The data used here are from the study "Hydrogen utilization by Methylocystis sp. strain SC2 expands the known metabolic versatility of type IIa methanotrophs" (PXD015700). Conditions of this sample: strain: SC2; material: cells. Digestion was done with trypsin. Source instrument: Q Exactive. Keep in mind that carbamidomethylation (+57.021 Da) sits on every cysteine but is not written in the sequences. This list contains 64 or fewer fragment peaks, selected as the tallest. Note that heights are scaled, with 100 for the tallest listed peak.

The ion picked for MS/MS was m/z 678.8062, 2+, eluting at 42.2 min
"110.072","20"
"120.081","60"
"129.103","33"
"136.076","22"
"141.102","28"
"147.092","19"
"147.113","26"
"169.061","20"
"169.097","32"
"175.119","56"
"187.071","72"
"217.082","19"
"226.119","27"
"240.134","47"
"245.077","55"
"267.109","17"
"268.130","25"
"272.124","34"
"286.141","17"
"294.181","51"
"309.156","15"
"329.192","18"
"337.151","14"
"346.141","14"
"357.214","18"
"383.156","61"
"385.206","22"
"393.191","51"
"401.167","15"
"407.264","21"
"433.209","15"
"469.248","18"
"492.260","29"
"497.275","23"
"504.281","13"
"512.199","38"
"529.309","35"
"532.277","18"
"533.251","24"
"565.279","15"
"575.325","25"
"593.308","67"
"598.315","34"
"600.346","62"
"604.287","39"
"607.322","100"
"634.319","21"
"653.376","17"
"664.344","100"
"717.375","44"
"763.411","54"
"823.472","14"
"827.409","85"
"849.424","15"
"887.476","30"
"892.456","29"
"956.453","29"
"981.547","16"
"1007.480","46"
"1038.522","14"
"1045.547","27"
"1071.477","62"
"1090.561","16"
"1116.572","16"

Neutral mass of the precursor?
It comes to 1355.598 Da, via (m/z − 1.00728) × 2.

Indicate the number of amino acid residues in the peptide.
Residues: 12.

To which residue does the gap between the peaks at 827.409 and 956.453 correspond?
It works out to 129.044, which fits glutamate (E) (residue mass 129.043).

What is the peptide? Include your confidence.
EGVDEYATVAM[+15.9949]R (99%)

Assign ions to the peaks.
175.119  y1
393.191  y3
492.260  y4
593.308  y5
664.344  y6
827.409  y7
956.453  y8
1071.477  y9
187.071  b2
286.141  b3
401.167  b4
329.192  y3-CH4SO
529.309  y5-CH4SO
600.346  y6-CH4SO
763.411  y7-CH4SO
892.456  y8-CH4SO
1007.480  y9-CH4SO
169.061  b2-H2O
268.130  b3-H2O
383.156  b4-H2O
512.199  b5-H2O
272.124  int. GVD
136.076  Y immonium
Likely interfering peptide: AAPAGTGIIAGGPM[+15.9949]R (2+), giving b3 240.134, y5 533.251, y6 604.287, y7 717.375, b10 823.472, y9 887.476, y11 1045.547